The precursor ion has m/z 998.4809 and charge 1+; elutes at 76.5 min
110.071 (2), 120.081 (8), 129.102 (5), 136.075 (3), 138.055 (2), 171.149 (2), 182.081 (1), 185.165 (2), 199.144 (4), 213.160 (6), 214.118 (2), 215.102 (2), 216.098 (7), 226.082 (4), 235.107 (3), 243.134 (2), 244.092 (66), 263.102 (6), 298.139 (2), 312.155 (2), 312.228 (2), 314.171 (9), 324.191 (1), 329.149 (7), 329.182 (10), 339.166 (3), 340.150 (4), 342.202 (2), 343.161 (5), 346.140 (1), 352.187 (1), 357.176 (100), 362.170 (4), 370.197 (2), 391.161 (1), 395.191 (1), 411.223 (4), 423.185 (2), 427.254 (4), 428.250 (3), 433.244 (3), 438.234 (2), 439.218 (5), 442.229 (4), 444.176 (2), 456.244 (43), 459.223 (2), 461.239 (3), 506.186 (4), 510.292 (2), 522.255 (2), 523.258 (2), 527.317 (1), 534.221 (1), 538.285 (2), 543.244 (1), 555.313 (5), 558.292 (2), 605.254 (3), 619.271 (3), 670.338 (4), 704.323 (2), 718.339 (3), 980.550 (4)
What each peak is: 182.081 [y1 +Y], 329.149 [y2 +F], 444.176 [y3 +D], 543.244 [y4 +V], 244.092 [b2 +NE], 357.176 [b3 +I], 456.244 [b4 +V], 555.313 [b5 +V], 670.338 [b6 +D], 438.234 [b4-18], 439.218 [b4-17], 538.285 [b5-17], 216.098 [a2], 329.182 [a3], 428.250 [a4], 527.317 [a5], 171.149 [int(VV-28)], 185.165 [int(IV-28)], 199.144 [int(VV)], 213.160 [int(IV)], 215.102 [int(VD)], 235.107 [int(DF-28)], 243.134 [int(EI)], 263.102 [int(DF)], 312.228 [int(IVV)], 314.171 [int(VVD)], 324.191 [int(EIV-18)], 342.202 [int(EIV)], 362.170 [int(VDF)], 427.254 [int(IVVD)], 461.239 [int(VVDF)], 120.081 [imm. F], 136.075 [imm. Y]
Best candidate: NEIVVDFY
Confidence: firm, 99%
PTMs: none
Elemental formula: C47H67N9O15
Calculated mass: 997.4757 Da
Precursor mass error: -2.0 ppm
Intensity explained: 80%
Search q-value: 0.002
Protein: Translation factor GUF1, mitochondrial (GUF1, Q8N442)
Organism: Homo sapiens
Measured neutral mass: 997.474 Da

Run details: Species of origin: Homo sapiens. Conditions of this sample: strain: LP-1; material: cell line MHC class I immunopeptides; extract: 50% acetonitrile C18 elution. Take into account that no protease digestion was applied to these peptides. Instrument and fragmentation method: Q Exactive, HCD.